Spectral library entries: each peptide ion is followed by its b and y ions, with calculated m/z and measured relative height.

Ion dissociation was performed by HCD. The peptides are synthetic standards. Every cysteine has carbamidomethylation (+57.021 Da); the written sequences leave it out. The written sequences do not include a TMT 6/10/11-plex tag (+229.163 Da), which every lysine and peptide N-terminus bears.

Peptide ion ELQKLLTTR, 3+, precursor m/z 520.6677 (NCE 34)
535.852: 999 b5^2+
479.310: 969 b4^2+
175.119: 829 y1
592.394: 769 b6^2+
601.395: 529 y8^2+
693.442: 470 b8^2+
642.918: 440 b7^2+
359.213: 360 b1
472.297: 200 b2
603.382: 150 y5
544.853: 140 y7^2+
490.298: 130 y4
600.355: 130 b3
377.214: 110 y3
480.824: 100 y6^2+
276.167: 90 y2
1201.783: 40 y8
960.640: 30 y6
1088.699: 20 y7

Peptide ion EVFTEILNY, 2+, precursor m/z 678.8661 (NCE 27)
835.440: 999 b5
948.524: 909 b6
1061.608: 440 b7
296.124: 220 y2
706.397: 80 b4
605.350: 70 b3
182.081: 50 y1
458.281: 30 b2
1175.651: 30 b8

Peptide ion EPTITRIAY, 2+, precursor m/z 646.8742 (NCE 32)
934.536: 999 y8
359.213: 819 b1
464.277: 370 b6^2+
670.397: 300 b4
556.337: 250 b8^2+
557.313: 110 b3
771.445: 100 b5
182.081: 70 y1
253.118: 70 y2
520.819: 70 b7^2+
736.435: 50 y6
623.351: 40 y5
837.483: 40 y7
456.266: 30 b2
467.771: 20 y8^2+
522.303: 20 y4

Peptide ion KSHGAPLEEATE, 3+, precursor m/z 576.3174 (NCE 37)
470.292: 999 b5^2+
639.882: 689 b8^2+
704.403: 589 b9^2+
575.361: 440 b7^2+
249.108: 300 y2
148.060: 240 y1
434.774: 160 b4^2+
739.922: 160 b10^2+
518.819: 140 b6^2+
939.578: 100 b5
406.263: 90 b3^2+
587.428: 30 b1
868.541: 30 b4
674.460: 20 b2
811.519: 20 b3

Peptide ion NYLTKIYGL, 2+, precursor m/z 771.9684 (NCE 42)
344.213: 999 b1
507.276: 789 b2
539.837: 589 b5^2+
620.361: 500 b3
721.408: 310 b4
923.576: 230 y6
596.379: 200 b6^2+
1036.660: 110 y7
822.529: 100 y5
677.910: 60 b7^2+
1199.724: 60 y8
706.421: 30 b8^2+
189.123: 20 y2
352.187: 20 y3
132.102: 10 y1

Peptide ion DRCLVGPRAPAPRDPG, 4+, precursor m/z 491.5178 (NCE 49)
465.755: 999 b6^2+
173.092: 919 y2
345.197: 679 b1
541.273: 639 y5
709.363: 599 y7
331.168: 430 b3^2+
251.153: 400 b2^2+
437.244: 380 b5^2+
395.224: 370 b8^3+
387.710: 310 b4^2+
501.298: 310 b2
612.310: 250 y6
474.933: 220 b11^3+
780.400: 200 y8
288.119: 160 y3
514.281: 150 b7^2+
545.791: 150 y11^2+
451.254: 130 b10^3+
595.325: 100 y12^2+
774.413: 80 b4
418.903: 70 b9^3+
517.281: 60 y10^2+
930.503: 50 b6
444.220: 40 y4
507.284: 40 b12^3+
540.291: 40 y15^3+
873.481: 40 b5
1027.556: 40 b7
651.867: 30 y13^2+

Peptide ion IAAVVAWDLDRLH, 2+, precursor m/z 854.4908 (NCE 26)
776.956: 999 b12^2+
156.077: 849 y1
653.373: 649 y5
425.262: 549 y3
584.397: 470 b4
343.254: 460 b1
720.414: 390 b11^2+
1055.609: 360 b8
1365.727: 350 y12
1552.905: 320 b12
485.328: 310 b3
683.465: 280 b5
414.291: 240 b2
754.502: 230 b6
1124.585: 230 y9
1283.720: 200 b10
1025.516: 170 y8
1294.690: 170 y11
954.479: 160 y7
1223.653: 160 y10
940.582: 110 b7
269.161: 100 y2
768.400: 90 y6

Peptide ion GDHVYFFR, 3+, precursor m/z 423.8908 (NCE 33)
402.219: 999 b2
270.142: 849 b3^2+
539.278: 819 b3
632.319: 799 y4
469.256: 380 y3
175.119: 230 y1
731.388: 140 y5
319.677: 120 b4^2+
322.187: 120 y2
401.208: 80 b5^2+
638.346: 30 b4
287.192: 20 b1
434.727: 10 y6^2+

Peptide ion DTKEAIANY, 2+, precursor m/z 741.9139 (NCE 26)
651.377: 999 b8^2+
558.837: 869 b6^2+
594.355: 809 b7^2+
502.295: 370 b5^2+
466.776: 180 b4^2+
345.197: 120 b1
1116.667: 70 b6
1138.631: 70 y8
296.124: 60 y2
1003.582: 50 b5
1187.704: 50 b7
932.545: 30 b4
182.081: 20 y1
367.161: 20 y3
446.245: 20 b2
1037.583: 20 y7
803.503: 10 b3

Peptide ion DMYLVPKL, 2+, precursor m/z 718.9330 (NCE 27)
586.413: 999 y3
851.453: 579 b5
752.385: 330 b4
653.386: 270 b7^2+
345.197: 210 b1
685.481: 210 y4
639.301: 180 b3
476.238: 150 b2
798.565: 120 y5
961.628: 70 y6
1092.669: 70 y7